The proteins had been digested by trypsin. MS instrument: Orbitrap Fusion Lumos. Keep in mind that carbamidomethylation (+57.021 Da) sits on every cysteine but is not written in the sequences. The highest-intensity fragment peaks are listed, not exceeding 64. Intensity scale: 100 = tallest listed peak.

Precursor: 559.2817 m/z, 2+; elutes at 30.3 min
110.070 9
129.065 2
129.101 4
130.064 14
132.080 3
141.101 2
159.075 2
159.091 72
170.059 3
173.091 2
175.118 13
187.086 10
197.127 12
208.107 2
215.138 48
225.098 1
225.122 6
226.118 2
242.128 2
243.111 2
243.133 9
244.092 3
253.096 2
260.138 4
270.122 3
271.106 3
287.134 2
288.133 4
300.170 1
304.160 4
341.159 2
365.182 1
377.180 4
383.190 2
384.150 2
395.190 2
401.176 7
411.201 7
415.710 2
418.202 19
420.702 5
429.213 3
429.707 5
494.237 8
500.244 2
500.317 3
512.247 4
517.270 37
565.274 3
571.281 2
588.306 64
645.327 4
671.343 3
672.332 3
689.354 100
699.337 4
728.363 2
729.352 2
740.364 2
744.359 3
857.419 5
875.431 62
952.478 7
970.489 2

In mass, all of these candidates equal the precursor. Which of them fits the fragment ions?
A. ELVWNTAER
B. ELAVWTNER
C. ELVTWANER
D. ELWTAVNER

Choice D (ELWTAVNER). A count of matched b and y ions gives 4 for A, 5 for B, 5 for C and 9 for D.

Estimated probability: 0.99
Peak labels: 175.12 [y1], 304.16 [y2], 418.20 [y3], 517.27 [y4], 588.31 [y5], 689.35 [y6], 875.43 [y7], 243.13 [b2], 429.21 [b3], 287.13 [y2-NH3], 401.18 [y3-NH3], 500.24 [y4-NH3], 571.28 [y5-NH3], 671.34 [y6-H2O], 672.33 [y6-NH3], 857.42 [y7-H2O], 429.71 [y7-NH3^2], 225.12 [b2-H2O], 411.20 [b3-H2O], 512.25 [b4-H2O], 215.14 [a2], 173.09 [int TA], 244.09 [int NE], 260.14 [int WT-CO], 270.12 [int WT-H2O], 288.13 [int WT], 300.17 [int LW], 159.09 [imm(W)]